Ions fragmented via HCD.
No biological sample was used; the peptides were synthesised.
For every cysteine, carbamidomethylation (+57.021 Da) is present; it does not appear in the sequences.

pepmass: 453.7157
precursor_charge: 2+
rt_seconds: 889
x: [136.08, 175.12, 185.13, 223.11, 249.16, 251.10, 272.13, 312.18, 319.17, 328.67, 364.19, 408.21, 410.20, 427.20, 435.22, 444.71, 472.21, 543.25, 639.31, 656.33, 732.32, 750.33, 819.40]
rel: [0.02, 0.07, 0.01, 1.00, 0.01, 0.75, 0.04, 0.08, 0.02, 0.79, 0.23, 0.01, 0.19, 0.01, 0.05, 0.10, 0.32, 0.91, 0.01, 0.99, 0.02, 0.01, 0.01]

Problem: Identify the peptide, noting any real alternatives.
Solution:
1. SYLACHR (confidence 99%)

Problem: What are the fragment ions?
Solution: a2 = 223.11, y5 = 656.33, y4 = 543.25, y5^2 = 328.67, b2 = 251.10, y3 = 472.21, b3 = 364.19, y6^2 = 410.20, precursor-18^2 = 444.71, y2 = 312.18, y1 = 175.12, b4 = 435.22, y4^2 = 272.13, Y immonium = 136.08, b6 = 732.32, LA internal = 185.13

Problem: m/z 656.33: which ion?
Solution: That's y5 at m/z 656.33, in other words the last 5 residues (LACHR), charge 1+.

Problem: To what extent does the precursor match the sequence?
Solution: Calculated m/z: 453.7162; error: -1.0 ppm.